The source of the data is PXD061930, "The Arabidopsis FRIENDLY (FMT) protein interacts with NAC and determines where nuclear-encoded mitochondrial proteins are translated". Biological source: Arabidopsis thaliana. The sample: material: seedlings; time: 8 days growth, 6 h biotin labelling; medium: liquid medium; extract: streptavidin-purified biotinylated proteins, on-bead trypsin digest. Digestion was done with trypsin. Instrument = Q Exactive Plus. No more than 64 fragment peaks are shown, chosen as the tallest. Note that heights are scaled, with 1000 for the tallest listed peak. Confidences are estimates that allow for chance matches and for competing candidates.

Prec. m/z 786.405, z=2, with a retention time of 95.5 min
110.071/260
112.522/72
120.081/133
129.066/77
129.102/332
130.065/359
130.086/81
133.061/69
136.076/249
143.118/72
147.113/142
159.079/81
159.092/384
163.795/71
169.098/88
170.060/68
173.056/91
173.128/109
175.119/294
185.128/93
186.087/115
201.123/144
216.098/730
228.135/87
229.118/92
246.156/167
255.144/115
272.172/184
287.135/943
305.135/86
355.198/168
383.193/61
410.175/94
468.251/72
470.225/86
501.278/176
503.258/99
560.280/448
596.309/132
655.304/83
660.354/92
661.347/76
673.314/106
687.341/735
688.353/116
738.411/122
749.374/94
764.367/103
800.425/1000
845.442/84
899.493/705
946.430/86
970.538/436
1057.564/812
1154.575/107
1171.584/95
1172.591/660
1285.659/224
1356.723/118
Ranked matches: {"TNALN(deam)SAVLGETQPR": "99%"}
Mods: deamidation on N5
Residues the ladder does not order: T1-N2, L4-N5, G10-E11
Peak annotations: {"y1": 175.119, "int(AL)": 185.128, "int(NA)": 186.087, "int(LN(deam)-CO)": 201.123, "b2": 216.098, "int(LN(deam))": 229.118, "y2-NH3": 255.144, "y2": 272.172, "b3": 287.135, "b4-NH3": 383.193, "y4": 501.278, "b7-H2O": 655.304, "b7": 673.314, "y6": 687.341, "y7": 800.425, "y8": 899.493, "y9": 970.538, "y10": 1057.564, "b12-H2O": 1154.575, "b12": 1172.591, "y13": 1356.723}